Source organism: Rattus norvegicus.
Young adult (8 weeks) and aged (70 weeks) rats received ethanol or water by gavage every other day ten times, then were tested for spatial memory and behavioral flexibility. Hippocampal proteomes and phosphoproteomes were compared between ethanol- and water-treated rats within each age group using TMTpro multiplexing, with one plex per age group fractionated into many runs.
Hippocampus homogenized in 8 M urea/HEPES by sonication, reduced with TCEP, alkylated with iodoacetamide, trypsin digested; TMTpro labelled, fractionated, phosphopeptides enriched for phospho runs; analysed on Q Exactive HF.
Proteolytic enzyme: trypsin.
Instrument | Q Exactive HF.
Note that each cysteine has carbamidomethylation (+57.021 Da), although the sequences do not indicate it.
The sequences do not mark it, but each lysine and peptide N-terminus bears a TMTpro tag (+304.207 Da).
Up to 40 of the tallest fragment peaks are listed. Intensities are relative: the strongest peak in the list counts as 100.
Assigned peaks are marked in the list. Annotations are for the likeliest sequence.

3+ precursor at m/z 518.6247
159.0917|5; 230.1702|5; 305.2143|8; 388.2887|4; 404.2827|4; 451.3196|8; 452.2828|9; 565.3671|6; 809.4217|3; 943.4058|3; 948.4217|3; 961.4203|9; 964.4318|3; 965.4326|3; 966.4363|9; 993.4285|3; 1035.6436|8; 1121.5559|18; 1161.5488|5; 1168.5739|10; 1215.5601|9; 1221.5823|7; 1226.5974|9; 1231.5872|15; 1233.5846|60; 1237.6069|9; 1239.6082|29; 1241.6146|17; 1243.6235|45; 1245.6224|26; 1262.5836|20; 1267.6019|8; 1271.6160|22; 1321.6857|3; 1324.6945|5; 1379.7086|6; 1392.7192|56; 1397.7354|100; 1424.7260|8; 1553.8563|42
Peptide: unassigned